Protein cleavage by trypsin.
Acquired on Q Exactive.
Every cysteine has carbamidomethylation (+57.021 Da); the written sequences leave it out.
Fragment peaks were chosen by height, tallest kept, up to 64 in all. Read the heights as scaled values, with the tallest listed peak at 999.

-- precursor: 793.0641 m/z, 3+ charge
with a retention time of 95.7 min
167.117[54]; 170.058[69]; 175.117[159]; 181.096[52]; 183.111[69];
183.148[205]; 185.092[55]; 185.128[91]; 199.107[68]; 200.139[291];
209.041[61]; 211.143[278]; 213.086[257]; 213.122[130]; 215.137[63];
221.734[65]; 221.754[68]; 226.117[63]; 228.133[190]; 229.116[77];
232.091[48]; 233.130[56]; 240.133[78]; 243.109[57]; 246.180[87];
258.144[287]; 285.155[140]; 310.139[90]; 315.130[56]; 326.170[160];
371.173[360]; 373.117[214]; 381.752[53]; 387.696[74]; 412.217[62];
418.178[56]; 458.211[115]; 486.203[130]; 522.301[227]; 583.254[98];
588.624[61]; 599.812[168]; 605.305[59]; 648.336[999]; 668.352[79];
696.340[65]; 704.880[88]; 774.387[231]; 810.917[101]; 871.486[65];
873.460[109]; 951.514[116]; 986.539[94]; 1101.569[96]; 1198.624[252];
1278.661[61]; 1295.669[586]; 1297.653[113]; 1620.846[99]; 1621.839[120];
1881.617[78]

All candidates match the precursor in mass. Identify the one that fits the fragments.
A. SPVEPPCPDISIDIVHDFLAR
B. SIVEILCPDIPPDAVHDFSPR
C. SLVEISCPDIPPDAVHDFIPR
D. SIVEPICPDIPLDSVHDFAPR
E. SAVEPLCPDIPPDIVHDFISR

SAVEPLCPDIPPDIVHDFISR (E). For the b and y ions, the match counts are 2 for A, 1 for B, 1 for C, 2 for D and 15 for E.

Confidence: very high, 99%
Labelled peaks: y1 175.117; int. PL-CO 183.148; int. PD-CO 185.092; int. PL 211.143; int. PD 213.086; int. VE 229.116; b3-H2O 240.133; b3 258.144; int. PPD 310.139; int. VEP 326.170; int. PLC 371.173; int. CPD 373.117; y6 2+ 387.696; int. LCPD 486.203; y4 522.301; int. PLCPD 583.254; y10 2+ 599.812; y11 2+ 648.336; int. PLCPDI 696.340; y12 2+ 704.880; y6 774.387; y14 2+ 810.917; y7 873.460; y8 986.539; y9 1101.569; y10 1198.624; y11-NH3 1278.661; y11 1295.669; y14 1620.846; y14 iso1 1621.839